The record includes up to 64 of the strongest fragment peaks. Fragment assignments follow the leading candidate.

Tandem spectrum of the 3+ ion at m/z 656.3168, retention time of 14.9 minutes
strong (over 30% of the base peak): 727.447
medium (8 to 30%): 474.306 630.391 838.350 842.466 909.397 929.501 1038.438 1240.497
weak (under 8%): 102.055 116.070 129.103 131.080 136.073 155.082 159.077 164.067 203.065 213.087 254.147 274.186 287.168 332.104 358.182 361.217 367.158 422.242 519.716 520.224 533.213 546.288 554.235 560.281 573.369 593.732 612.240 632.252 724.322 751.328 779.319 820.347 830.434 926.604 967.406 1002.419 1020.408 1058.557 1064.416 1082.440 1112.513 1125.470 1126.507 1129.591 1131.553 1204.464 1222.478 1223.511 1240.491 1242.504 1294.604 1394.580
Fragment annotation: 274.186 = y2+; 361.217 = y3+; 474.306 = y4+; 573.369 = y5+; 630.391 = y6+; 727.447 = y7+; 842.466 = y8+; 929.501 = y9+; 1058.557 = y10+; 1129.591 = y11+; 159.077 = b2+; 838.350 = b8+; 909.397 = b9+; 1038.438 = b10+; 519.716 = b10++; 1125.470 = b11+; 1240.497 = b12+; 1394.580 = b14+; 820.347 = b8-H2O+; 1020.408 = b10-H2O+; 554.235 = b11-H2O++; 1222.478 = b12-H2O+; 612.240 = b12-NH3++; 131.080 = a2+; 155.082 = int PG; 203.065 = int SD; 213.087 = int DP; 102.055 = E immonium
Best match: ASTGKDYDAESDPGVLSVR - almost certain, 99%
Mods: none; Theoretical neutral mass: 1965.9280 Da; Bonds covered: 11 of 18; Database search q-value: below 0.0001; Order not fixed by the main ion series: A1-S2, T3-D8, V18-R19

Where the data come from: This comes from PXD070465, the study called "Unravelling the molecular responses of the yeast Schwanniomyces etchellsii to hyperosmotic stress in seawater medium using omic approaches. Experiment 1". Protease: trypsin. Mass spectrometer: TripleTOF 6600+.